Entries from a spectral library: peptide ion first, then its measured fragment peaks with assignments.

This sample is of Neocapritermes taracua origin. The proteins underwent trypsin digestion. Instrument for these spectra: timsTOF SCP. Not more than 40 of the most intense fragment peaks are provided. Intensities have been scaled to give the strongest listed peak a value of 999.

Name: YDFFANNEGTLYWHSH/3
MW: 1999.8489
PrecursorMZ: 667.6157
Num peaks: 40
233.0919 180
243.1074 170 y2
251.1009 351 a2
267.1469 206 internal-FF-CO
279.0946 842 b2
295.1408 198 internal-FF
362.1556 142 y3-H2O
380.1627 620 y3
411.1727 120 internal-WHS
426.1606 658 b3
481.2016 143 internal-DFFA
487.2026 153 internal-YWH
527.2198 142
545.2314 239
548.2360 149 y4-H2O
549.2238 179
566.2404 859 y4
576.2335 180
644.2634 159 b5
670.2819 169 y11-H2O²⁺
705.7996 156 y12-H2O²⁺
711.2899 129 y5-H2O
729.3029 999 y5
842.3822 563
842.3919 118 y6
943.4324 199 y7
1000.4522 439 y8
1243.5314 290 y10
1357.5760 476 y11
1368.5481 144
1393.5730 183
1411.5856 297 y12-NH3
1428.6152 863 y12
1540.6344 130
1558.6592 355 y13-NH3
1575.6819 800 y13
1705.7344 238 y14-NH3
1722.7421 653 y14
1820.7546 128 y15-NH3
1837.7734 217 y15
Confidence: near certain, 99%

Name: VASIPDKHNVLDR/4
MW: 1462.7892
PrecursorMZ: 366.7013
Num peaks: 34
231.1240 270
323.1786 36
327.2001 37 internal-NVL
341.1775 177 internal-PDK
351.1775 72
363.1717 93
381.1834 90 internal-DKH
386.1991 70 y3-NH3
403.2251 349 y3
460.2238 270
478.2358 65 internal-PDKH
498.7592 133 y8²⁺
502.2951 254 y4
512.2789 39
538.7770 135 y9-NH3²⁺
539.2666 36
575.2473 32
579.2822 59
592.2732 155 internal-PDKHN
593.2561 33
594.2962 48
599.3099 205 y5-NH3
616.3329 798 y5
617.3599 33
627.3057 40
674.3559 32
691.3450 66 internal-PDKHNV
707.3729 30
753.3914 999 y6
881.4831 354 y7
996.5137 74 y8
997.5121 168
1059.5209 45
1093.5615 554 y9
Confidence: near certain, 99%

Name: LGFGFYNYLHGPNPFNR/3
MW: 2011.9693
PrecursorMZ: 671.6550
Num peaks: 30
318.1767 189 b3
381.1897 82
494.2697 127 a5
522.2654 47 b5
533.2780 98 y4
572.2469 19
607.7984 127 y10²⁺
608.2911 44
664.8257 118 y11²⁺
685.3236 60 b6
691.3192 37
730.3449 20
744.3711 121 y6
757.3192 26
811.3719 20 y13-NH3²⁺
820.3874 198
847.6786 17
848.3981 470 y14²⁺
938.4484 211
938.4637 60 y8
1051.5393 55 y9
1491.7001 550 y12
1695.7671 45 y14
1696.7897 650
1825.8350 48 y15-NH3
1842.8513 864 y15
1899.8651 82
1899.8809 517 y16
1993.9512 215
2012.9565 999 prec
Confidence: near certain, 99%

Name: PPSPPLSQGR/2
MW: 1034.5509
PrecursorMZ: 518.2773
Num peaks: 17
282.1427 130 b3
379.1902 29 b4
421.2260 31 y8²⁺
447.2255 71 y4
560.2986 26
561.3365 16
640.3279 32 y6-NH3
657.3589 588 y6
658.3483 26 b7-H2O
736.3922 15
754.4116 987 y7
757.4080 18
823.4301 44 y8-H2O
841.4434 191 y8
921.4626 12 y9-NH3
938.4955 393 y9
1035.5466 999 prec
Confidence: near certain, 99%